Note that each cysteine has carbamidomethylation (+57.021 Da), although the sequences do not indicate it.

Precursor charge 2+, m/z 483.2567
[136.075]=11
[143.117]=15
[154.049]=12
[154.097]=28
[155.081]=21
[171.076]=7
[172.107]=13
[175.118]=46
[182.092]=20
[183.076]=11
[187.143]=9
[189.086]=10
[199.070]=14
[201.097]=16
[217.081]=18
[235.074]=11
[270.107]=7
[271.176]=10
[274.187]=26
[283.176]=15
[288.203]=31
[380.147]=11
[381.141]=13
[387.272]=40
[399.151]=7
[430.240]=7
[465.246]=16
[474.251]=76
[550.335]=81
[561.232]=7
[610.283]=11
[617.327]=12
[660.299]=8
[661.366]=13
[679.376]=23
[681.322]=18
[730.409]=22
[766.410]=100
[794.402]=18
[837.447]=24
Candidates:
1) QASEYVIR, probability 99%
Modified residues: none; Calculated mass: 964.4978 Da; Error: +1.1 ppm; Matched intensity: 68%; Cleavages seen: 7 of 7; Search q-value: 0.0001; Observed mass: 964.499 Da; Order not fixed by the main ion series: none
Fragment matches:
imm(Y)	136.08
a2	172.11
y1	175.12
b2-H2O	182.09
b2-NH3	183.08
internal-SE-CO	189.09
internal-SE-H2O	199.07
internal-SE	217.08
b3-NH3	270.11
y2-NH3	271.18
y2	288.20
internal-SEY	380.15
y3	387.27
b4-NH3	399.15
precursor-H2O²⁺	474.25
y4	550.34
b5-H2O	561.23
b6-H2O	660.30
y5-H2O	661.37
y5	679.38
y6	766.41
y7	837.45

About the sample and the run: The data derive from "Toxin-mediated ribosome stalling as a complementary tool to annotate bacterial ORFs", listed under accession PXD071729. Sample source (organism): Mycobacterium tuberculosis H37Rv. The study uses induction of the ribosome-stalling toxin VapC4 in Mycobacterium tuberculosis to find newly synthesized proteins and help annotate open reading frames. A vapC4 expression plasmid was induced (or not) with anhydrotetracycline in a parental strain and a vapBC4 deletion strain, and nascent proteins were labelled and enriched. Digestion: trypsin. The peptides were measured on Orbitrap Eclipse.